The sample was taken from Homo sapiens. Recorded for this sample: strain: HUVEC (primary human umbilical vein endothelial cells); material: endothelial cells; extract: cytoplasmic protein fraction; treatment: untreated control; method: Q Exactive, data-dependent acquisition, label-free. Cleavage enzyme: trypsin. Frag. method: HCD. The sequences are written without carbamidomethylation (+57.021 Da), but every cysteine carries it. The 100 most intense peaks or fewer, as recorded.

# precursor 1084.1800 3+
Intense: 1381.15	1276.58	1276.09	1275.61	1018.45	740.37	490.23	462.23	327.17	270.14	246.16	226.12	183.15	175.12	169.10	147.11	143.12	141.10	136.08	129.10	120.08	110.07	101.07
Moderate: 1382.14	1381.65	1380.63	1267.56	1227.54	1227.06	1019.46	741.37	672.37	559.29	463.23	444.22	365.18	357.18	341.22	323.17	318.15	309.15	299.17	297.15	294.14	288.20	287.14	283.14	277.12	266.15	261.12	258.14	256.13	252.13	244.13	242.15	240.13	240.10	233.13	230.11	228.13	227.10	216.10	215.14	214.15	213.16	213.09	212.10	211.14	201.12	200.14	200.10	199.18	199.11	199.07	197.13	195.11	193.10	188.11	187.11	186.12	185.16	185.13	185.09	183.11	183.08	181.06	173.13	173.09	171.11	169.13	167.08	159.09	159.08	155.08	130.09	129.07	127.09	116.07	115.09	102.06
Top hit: PATGYPLPPQIFN[+0.9840]ESQYRGDYDAFFEAR
Conf.: doubtful, 35%
Alternative assignments: PATGYPLPPQIFNESQ[+0.9840]YRGDYDAFFEAR - doubtful, 25%; PATGYPLPPQ[+0.9840]IFNESQYRGDYDAFFEAR - doubtful, 20%; PATGYPLPPQIFNESQYRGDYDAFFEAR via the M+1 peak - doubtful, 5%
Protein: Adapter SH3BGRL (SH3BGRL, O75368)
Position in protein: 59-86
Measured neutral mass: 3249.518 Da
Ion assignments, assuming the first:
136.08 → Imm-Y
120.08 → Imm-F
462.23 → a5
169.10 → b2
175.12 → y1
740.37 → y6
141.10 → a2
1276.09 → y21^2
270.14 → b3
246.16 → y2
1018.45 → y8
1381.15 → y23^2
101.07 → Imm-Q
490.23 → b5
327.17 → b4
741.37 → y6 iso1
252.13 → b3-18
1381.65 → y23^2 iso1
212.10 → int. ATG-18
309.15 → b4-18
299.17 → a4
1019.46 → y8 iso1
102.06 → Imm-E
463.23 → a5 iso1
323.17 → int. PPQ
242.15 → a3
230.11 → int. ATG
318.15 → int. GYP
1267.56 → y21-17^2
1382.14 → y23^2 iso2
1227.54 → y20^2